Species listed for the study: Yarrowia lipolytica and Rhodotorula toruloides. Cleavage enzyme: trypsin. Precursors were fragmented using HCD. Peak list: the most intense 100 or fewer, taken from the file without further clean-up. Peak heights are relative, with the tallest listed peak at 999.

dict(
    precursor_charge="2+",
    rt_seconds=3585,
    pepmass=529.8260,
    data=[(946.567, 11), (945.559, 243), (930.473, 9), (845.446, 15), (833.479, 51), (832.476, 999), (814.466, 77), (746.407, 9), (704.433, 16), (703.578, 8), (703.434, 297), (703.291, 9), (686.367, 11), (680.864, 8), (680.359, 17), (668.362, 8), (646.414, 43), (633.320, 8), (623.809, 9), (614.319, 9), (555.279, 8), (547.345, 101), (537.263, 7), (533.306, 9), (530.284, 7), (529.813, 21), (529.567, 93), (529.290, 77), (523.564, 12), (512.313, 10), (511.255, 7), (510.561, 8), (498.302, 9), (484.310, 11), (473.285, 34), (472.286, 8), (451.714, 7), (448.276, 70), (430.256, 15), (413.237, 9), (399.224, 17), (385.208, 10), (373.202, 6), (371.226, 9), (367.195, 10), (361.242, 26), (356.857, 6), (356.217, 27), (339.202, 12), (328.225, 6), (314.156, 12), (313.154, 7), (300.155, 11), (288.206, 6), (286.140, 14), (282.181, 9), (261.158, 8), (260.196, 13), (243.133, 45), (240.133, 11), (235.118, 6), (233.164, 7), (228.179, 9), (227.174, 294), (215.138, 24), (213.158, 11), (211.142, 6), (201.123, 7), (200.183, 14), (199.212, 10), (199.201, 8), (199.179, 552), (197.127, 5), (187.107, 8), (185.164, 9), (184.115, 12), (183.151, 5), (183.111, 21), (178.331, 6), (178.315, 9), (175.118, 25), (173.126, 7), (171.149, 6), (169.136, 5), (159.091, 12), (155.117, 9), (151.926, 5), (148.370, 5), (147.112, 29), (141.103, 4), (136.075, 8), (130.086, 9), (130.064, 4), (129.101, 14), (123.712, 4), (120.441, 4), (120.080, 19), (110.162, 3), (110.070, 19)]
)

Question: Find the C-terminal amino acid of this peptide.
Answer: Lysine, i.e. K.

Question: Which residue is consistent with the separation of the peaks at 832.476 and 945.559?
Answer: Gap of 113.083 observed, consistent with residue mass 113.084 for leucine or isoleucine (L/I).

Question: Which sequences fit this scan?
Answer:
  ILQ(deam)GVVSTLK: near certain, 99%

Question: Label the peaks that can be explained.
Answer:
ion	m/z
y1	147.112
y2	260.196
y3	361.242
y4	448.276
y5	547.345
y6	646.414
y7	703.434
y8	832.476
y9	945.559
y9^2	473.285
b2	227.174
b3	356.217
b4	413.237
y1-H2O	129.101
y1-NH3	130.086
y8-H2O	814.466
a2	199.179
a3	328.225
internal VS	187.107
internal TL-H2O	197.127
internal TL	215.138
internal LQ(deam)	243.133
internal Q(deam)GV	286.140
internal LQ(deam)G	300.155
internal Q(deam)GVV	385.208
internal LQ(deam)GV	399.224
a2 13C	200.183
b2 13C	228.179
y7 13C	704.433
y8 13C	833.479
y9 13C	946.567

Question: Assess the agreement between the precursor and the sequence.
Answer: Referenced to the computed m/z of 529.8264, the error is -0.8 ppm.